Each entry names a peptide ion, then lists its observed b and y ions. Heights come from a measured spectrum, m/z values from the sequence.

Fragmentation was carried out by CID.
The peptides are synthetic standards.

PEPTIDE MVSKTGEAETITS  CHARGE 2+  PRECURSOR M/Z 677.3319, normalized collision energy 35
207.098=0.100 [y2]|231.116=0.070 [b2]|318.148=0.020 [b3]|320.182=0.030 [y3]
402.700=0.020 [b8++]|421.229=0.080 [y4]|446.243=0.070 [b4]|467.221=0.020 [b9++]
517.745=0.130 [b10++]|518.761=0.010 [y10++]|547.291=0.070 [b5]|550.272=0.090 [y5]
562.278=0.190 [y11++]|574.287=0.270 [b11++]|604.312=0.070 [b6]|611.812=0.120 [y12++]
621.309=0.220 [y6]|624.811=1.000 [b12++]|733.355=0.120 [b7]|750.352=0.020 [y7]
804.392=0.140 [b8]|807.373=0.040 [y8]|908.421=0.060 [y9]|933.435=0.240 [b9]
1034.482=0.150 [b10]|1036.516=0.030 [y10]|1123.548=0.260 [y11]|1147.566=0.640 [b11]

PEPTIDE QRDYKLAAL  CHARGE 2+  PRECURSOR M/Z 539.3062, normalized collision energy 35
203.139=0.159 [y2]|274.176=0.063 [y3]|285.167=0.079 [b2]|339.713=0.016 [y6++]
346.180=0.048 [b5++]|387.260=0.063 [y4]|400.194=0.349 [b3]|402.722=0.206 [b6++]
438.240=0.889 [b7++]|473.759=1.000 [b8++]|475.277=0.048 [y8++]|515.355=0.048 [y5]
563.257=0.317 [b4]|678.419=0.190 [y6]|691.352=0.460 [b5]|793.445=0.048 [y7]
804.436=0.349 [b6]|875.473=0.190 [b7]|946.510=0.016 [b8]

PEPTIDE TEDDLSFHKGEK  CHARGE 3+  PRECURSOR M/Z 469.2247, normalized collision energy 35
231.098=0.110 [b2]|333.177=0.010 [y3]|346.124=0.010 [b3]|416.719=0.030 [y7++]
461.272=0.090 [y4]|473.261=0.020 [y8++]|530.775=0.070 [y9++]|574.235=0.020 [b5]
588.288=1.000 [y10++]|630.281=0.050 [b11++]|652.810=0.120 [y11++]

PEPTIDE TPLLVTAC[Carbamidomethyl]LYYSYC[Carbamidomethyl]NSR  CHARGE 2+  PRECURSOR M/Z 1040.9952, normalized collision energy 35
312.192=0.040 [b3]|376.194=0.040 [y3]|425.276=0.090 [b4]|524.344=0.180 [b5]
536.225=0.250 [y4]|556.727=0.030 [y8++]|613.269=0.050 [y9++]|625.392=0.080 [b6]
693.284=0.040 [y10++]|696.429=0.070 [b7]|699.288=0.340 [y5]|779.327=0.050 [y12++]
786.320=0.870 [y6]|828.861=0.100 [y13++]|856.460=0.120 [b8]|885.403=0.060 [y14++]
941.945=0.080 [y15++]|949.383=1.000 [y7]|969.544=0.260 [b9]|990.471=0.080 [y16++]
1112.447=0.770 [y8]|1132.607=0.320 [b10]|1225.531=0.340 [y9]|1295.670=0.310 [b11]
1382.702=0.110 [b12]|1385.561=0.940 [y10]|1456.598=0.510 [y11]|1545.766=0.040 [b13]
1557.646=0.880 [y12]|1656.714=0.340 [y13]|1705.796=0.030 [b14]|1769.799=0.070 [y14]
1819.839=0.020 [b15]|1882.883=0.020 [y15]|1906.871=0.040 [b16]

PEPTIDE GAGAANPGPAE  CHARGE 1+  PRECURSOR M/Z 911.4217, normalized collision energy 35
316.150=0.060 [y3]|373.172=0.040 [y4]|470.225=1.000 [y5]|539.257=0.010 [b7]
584.267=0.130 [y6]|596.279=0.070 [b8]|655.305=0.010 [y7]|726.342=0.010 [y8]
764.369=0.160 [b10]|783.363=0.060 [y9]|854.400=0.010 [y10]

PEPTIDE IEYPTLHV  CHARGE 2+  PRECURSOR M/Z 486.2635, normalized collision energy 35
243.134=0.530 [b2]|255.145=0.020 [y2]|365.200=0.120 [y6++]|406.197=0.200 [b3]
427.724=0.160 [b7++]|429.721=0.010 [y7++]|469.277=0.060 [y4]|566.330=0.410 [y5]
729.393=1.000 [y6]|854.441=0.020 [b7]|858.436=0.050 [y7]

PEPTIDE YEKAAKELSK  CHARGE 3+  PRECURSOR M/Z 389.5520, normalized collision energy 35
147.113=0.170 [y1]|234.145=0.151 [y2]|293.113=0.377 [b2]|302.687=0.076 [y5++]
338.205=0.076 [y6++]|346.192=0.321 [b6++]|347.229=0.358 [y3]|373.724=0.528 [y7++]
410.714=0.245 [b7++]|421.208=0.076 [b3]|437.771=0.924 [y8++]|467.256=0.245 [b8++]
476.271=0.868 [y4]|492.245=1.000 [b4]|502.293=0.717 [y9++]|510.772=0.302 [b9++]
563.282=0.189 [b5]|604.366=0.076 [y5]|675.404=0.057 [y6]|691.377=0.057 [b6]
746.441=0.170 [y7]

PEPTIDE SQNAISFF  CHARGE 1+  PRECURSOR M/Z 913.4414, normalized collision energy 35
313.155=0.030 [y2]|330.141=0.010 [b3]|400.187=0.010 [y3]|401.178=0.200 [b4]
513.271=0.040 [y4]|514.262=0.490 [b5]|584.308=0.120 [y5]|601.294=0.270 [b6]
698.351=0.110 [y6]|748.362=1.000 [b7]